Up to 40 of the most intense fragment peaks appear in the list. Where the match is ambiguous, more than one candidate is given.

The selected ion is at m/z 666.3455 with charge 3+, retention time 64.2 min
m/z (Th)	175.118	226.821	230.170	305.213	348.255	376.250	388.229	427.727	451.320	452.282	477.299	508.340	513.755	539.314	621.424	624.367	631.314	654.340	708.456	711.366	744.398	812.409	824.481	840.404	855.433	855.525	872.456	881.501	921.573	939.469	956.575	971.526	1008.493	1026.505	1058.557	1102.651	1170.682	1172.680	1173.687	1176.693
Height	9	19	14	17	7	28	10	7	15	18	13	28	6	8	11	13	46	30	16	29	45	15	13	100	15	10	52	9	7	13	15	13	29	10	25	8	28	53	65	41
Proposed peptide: [TMTpro]-FSDGEVSVQINENVR
Est. probability: 0.99
Formula: C79[13C]7H138N22[15N]2O30; Calculated mass: 1996.0186 Da; Share of listed intensity explained: 54%; Backbone bonds with an ion: 12 of 14; Residues whose order the peaks leave open: N11-E12, N13-V14
Identified fragments: y1 (175.118); tag ion (305.213); y3 (388.229); y7-H2O²⁺ (427.727); b1 (452.282); b2 (539.314); y5 (631.314); b3 (654.340); b4 (711.366); y6 (744.398); a5 (812.409); b5 (840.404); y7-NH3 (855.433); y7 (872.456); b6 (939.469); y8 (971.526); b7-H2O (1008.493); b7 (1026.505); y9 (1058.557)
Probable second peptide in the scan: [TMTpro]-ATFSLGK[TMTpro] (2+), giving y1 (451.320); b2 (477.299); y2 (508.340); y3 (621.424); b3 (624.367); y4 (708.456); b5 (824.481); y5 (855.525); b6 (881.501); y6 (956.575)

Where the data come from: Digested with trypsin. Acquired on Orbitrap Fusion Lumos.